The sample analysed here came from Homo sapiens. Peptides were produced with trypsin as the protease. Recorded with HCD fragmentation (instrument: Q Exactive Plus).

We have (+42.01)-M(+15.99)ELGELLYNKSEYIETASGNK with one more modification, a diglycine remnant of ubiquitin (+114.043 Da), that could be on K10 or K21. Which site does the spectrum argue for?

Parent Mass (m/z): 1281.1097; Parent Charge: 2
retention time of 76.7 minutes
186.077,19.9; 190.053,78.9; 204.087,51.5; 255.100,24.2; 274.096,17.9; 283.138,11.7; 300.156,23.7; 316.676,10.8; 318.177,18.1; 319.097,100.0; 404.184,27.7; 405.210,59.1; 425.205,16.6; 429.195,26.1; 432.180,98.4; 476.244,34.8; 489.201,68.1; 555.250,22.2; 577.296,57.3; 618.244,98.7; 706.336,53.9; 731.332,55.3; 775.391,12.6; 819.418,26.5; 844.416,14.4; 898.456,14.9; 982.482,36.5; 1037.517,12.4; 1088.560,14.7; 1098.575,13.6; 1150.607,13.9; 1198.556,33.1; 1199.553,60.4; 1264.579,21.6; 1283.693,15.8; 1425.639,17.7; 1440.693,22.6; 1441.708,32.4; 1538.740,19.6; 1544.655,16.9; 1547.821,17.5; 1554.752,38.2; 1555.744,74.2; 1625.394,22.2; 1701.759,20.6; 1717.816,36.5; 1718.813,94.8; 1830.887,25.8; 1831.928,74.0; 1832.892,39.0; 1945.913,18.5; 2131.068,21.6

Putting the modification on K10 matches y4 at 405.210, y6 at 577.296 and y7 at 706.336; putting it on K21 does not. Modification site K10, peptide (+42.01)-M(+15.99)ELGELLYNK(+114.04)SEYIETASGNK.

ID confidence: very strong, 99%
Ion assignments:
| m/z | ion |
|---|---|
| 190.05 | b1 |
| 300.16 | int(ELG) |
| 318.18 | y3 |
| 319.10 | b2 |
| 404.18 | a3 |
| 405.21 | y4 |
| 425.21 | b4-CH4SO |
| 429.20 | int(ELGE) |
| 432.18 | b3 |
| 476.24 | y5 |
| 489.20 | b4 |
| 577.30 | y6 |
| 618.24 | b5 |
| 706.34 | y7 |
| 731.33 | b6 |
| 819.42 | y8 |
| 844.42 | b7 |
| 982.48 | y9 |
| 1198.56 | y11 |
| 1199.55 | b20-NH3++ |
| 1440.69 | y12 |
| 1441.71 | y12 isotope |
| 1554.75 | y13 |
| 1717.82 | y14 |
| 1830.89 | y15 |